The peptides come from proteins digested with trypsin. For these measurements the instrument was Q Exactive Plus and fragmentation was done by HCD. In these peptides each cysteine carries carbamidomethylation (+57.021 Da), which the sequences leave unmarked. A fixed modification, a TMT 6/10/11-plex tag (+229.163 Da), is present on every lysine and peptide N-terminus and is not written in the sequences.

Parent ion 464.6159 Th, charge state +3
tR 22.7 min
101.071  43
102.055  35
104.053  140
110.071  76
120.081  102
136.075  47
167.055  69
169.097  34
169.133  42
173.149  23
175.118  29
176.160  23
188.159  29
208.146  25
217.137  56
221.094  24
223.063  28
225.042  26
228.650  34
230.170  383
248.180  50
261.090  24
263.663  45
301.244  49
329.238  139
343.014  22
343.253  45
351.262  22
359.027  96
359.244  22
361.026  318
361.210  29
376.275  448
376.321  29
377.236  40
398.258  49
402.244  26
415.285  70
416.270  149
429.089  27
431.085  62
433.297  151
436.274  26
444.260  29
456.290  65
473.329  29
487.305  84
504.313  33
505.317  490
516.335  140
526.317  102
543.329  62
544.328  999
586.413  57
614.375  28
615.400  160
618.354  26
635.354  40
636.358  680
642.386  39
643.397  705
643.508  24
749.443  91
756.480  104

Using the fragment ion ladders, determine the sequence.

The precursor ion at m/z 464.6159 carries charge 3+, so its neutral mass is 1390.826 Da.

The y series is read from the C-terminus and starts from water plus a proton (19.018):
y1 376.275: +357.257 = K(+229.16)
y2 505.317: +129.042 = E
y3 636.358: +131.041 = M
y4 749.443: +113.085 = L/I
Last y ion to whole peptide (MH+): 642.39 = an open gap

b series, read from the N-terminus, starting from a proton (1.007):
b1 329.238: +328.231 = V with the terminal +229.16
b2 416.270: +87.032 = S
b3 544.328: +128.058 = Q
b4 643.397: +99.069 = V
b5 756.480: +113.083 = L/I
From the end of the b ladder to the whole peptide (MH+, less water): 617.34 = an open gap

Result: VSQVIMEK, 1390.826 Da (calculated). These steps cannot tell L from I.

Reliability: 0.99
Matched peaks: y1 376.28, y2 505.32, y3 636.36, y4 749.44, b1 329.24, b2 416.27, b3 544.33, b4 643.40, b5 756.48, y2-H2O 487.31, b2-H2O 398.26, b3-H2O 526.32, a1 301.24, a3 516.34, a4 615.40, ME internal 261.09, imm(Q) 101.07, imm(E) 102.06, imm(M) 104.05, whole tag 230.17